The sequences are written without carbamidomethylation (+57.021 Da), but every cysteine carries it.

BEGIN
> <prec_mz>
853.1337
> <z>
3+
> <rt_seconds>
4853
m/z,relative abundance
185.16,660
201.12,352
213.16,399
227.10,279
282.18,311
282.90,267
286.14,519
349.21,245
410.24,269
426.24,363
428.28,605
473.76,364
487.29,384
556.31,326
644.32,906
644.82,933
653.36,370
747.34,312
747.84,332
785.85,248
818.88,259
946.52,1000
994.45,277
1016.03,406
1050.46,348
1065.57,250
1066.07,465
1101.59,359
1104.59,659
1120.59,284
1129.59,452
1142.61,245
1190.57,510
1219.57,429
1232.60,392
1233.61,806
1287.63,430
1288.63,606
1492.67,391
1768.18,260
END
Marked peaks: 349.21 y3; 946.52 y9; 473.76 y9 2+; 1104.59 y11; 1016.03 y20 2+; 1065.57 y21 2+; 1129.59 y23 2+; 201.12 b2; 1142.61 b12; 1120.59 y23-H2O 2+; 282.18 b3-H2O; 410.24 b5-H2O; 286.14 int(PST); 1066.07 y21 2+ 13C
Peptide candidates:
* LSVGAVSSRPSTPTIGTPSVQSVTTK 90%
Modified residues: none
Backbone bonds with an ion: 8 of 25
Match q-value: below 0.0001
Protein: TAF9 RNA polymerase II, TATA box binding protein (TBP)-associated factor (TAF9, A0A671VBX0)
Location: 143-168
Taxon: Sparus aurata
Observed mass: 2556.379 Da
Order not fixed by the main ion series: L1-S2, G4-A5, S7-T12, P13-I15, G16-T17, P18-V23, T24-K26

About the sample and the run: Sample source (organism): Sparus aurata. Sample details: material: skin mucus; treatment: hypoxia. Proteins were digested with trypsin. The peptides were measured on Q Exactive.